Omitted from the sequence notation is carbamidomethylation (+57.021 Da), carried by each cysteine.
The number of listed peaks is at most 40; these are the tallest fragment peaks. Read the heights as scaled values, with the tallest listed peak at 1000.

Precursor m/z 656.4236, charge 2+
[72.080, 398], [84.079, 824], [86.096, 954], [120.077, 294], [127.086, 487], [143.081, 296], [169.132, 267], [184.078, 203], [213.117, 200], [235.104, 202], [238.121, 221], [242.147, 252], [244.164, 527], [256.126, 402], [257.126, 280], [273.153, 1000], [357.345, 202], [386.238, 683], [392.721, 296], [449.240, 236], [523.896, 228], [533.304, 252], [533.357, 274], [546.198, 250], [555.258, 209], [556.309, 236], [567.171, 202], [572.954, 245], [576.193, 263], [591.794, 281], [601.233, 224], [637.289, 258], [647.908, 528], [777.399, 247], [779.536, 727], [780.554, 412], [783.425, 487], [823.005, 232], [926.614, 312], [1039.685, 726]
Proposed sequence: TK(carb)LFPVILLPK
Probability: 0.25
Competing matches: none close
What each peak is: 72.080 = Imm-V, 84.079 = Imm-K-17, 86.096 = Imm-L/I, 244.164 = y2, 256.126 = b2-17, 273.153 = b2, 386.238 = b3, 533.304 = b4, 647.908 = precursor-17^2+, 779.536 = y7, 1039.685 = y9

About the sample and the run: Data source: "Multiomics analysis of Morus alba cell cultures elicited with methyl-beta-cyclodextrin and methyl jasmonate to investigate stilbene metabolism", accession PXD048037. Sampled organism(s): Morus alba. The sample: material: suspension culture cells; extract: total protein, phenol extraction, tryptic digest. The enzyme used for digestion was trypsin. For these measurements the instrument was 6550 iFunnel Q-TOF LC/MS and fragmentation was done by CID.